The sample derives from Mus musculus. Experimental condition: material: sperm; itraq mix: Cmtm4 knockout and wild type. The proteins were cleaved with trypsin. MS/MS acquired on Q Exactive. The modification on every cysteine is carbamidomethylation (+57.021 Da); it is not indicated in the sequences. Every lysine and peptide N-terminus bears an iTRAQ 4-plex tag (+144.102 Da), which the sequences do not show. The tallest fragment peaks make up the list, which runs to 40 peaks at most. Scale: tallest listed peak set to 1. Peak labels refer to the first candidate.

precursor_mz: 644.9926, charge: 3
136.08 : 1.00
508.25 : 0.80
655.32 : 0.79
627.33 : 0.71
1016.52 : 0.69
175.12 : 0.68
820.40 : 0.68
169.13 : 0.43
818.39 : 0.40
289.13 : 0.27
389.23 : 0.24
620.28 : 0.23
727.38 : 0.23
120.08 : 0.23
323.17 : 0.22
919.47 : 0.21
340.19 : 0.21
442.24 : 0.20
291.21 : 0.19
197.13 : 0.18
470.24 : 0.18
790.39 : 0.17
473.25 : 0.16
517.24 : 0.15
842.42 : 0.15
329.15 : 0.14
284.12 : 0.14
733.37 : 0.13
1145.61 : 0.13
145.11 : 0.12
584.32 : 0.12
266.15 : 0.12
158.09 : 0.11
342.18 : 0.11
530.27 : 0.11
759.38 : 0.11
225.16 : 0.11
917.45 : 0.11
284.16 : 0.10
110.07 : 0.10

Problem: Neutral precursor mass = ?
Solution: That works out to 1931.956 Da: (m/z − 1.00728) × 3.

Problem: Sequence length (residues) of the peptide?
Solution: The peptide is 15 residues long.

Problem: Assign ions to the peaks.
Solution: Imm-F 120.08, Imm-Y 136.08, cleaved tag 145.11, y1-NH3+ 158.09, int(VP-CO) 169.13, y1+ 175.12, int(VP) 197.13, int(PVS-H2O) 266.15, int(PVS) 284.16, y3-NH3+ 342.18, y4-H2O+ 442.24, b3+ 508.25, y5+ 620.28, a4+ 627.33, b4+ 655.32, y6+ 733.37, a5+ 790.39, b5+ 818.39, y7+ 820.40, b6+ 917.45, y8+ 919.47, y9+ 1016.52

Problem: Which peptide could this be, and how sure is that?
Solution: FTDFYVPVSLCTPSR (confidence 99%)